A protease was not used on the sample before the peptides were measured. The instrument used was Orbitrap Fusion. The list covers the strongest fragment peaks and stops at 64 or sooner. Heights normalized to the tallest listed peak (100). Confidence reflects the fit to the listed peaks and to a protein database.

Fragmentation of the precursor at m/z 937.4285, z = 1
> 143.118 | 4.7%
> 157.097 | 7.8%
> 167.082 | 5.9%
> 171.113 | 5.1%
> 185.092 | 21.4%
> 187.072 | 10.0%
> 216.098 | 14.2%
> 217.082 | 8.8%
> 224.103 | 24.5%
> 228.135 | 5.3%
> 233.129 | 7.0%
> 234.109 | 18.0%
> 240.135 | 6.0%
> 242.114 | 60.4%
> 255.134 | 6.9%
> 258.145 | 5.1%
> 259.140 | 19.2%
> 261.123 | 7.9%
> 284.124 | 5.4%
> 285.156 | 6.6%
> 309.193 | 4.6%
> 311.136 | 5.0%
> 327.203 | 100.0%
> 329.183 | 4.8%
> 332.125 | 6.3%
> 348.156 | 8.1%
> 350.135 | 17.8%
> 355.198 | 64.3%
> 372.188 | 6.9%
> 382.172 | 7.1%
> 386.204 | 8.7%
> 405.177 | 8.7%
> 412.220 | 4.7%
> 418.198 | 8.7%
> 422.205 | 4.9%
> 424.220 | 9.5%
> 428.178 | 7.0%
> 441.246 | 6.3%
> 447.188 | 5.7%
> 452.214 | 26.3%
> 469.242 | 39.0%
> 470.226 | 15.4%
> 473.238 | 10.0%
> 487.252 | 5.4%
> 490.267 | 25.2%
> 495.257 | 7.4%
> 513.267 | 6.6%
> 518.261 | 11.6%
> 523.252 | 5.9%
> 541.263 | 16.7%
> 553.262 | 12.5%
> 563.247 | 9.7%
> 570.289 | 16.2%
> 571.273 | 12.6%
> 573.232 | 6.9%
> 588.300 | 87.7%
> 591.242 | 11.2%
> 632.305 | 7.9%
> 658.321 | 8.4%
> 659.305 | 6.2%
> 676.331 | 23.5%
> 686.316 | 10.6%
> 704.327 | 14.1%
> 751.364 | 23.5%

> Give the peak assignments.
234.109 → y(2)+
588.300 → y(6)+
751.364 → y(7)+
187.072 → b(2)+
350.135 → b(3)+
447.188 → b(4)+
591.242 → b(6)+
704.327 → b(7)+
216.098 → y(2)-H2O+
329.183 → y(3)-H2O+
386.204 → y(4)-H2O+
473.238 → y(5)-H2O+
570.289 → y(6)-H2O+
571.273 → y(6)-NH3+
573.232 → b(6)-H2O+
686.316 → b(7)-H2O+
563.247 → a(6)+
676.331 → a(7)+
224.103 → int PSG-H2O
240.135 → int SGI-H2O
242.114 → int PSG
258.145 → int SGI
285.156 → int GIN
348.156 → int YPS
355.198 → int PSGI
372.188 → int SGIN
405.177 → int YPSG
469.242 → int PSGIN

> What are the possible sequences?
GEYPSGINT
Match confidence: confident

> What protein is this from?
CCR4-NOT transcription complex subunit 8 (CNOT8, Q9UFF9), residues 86 to 94.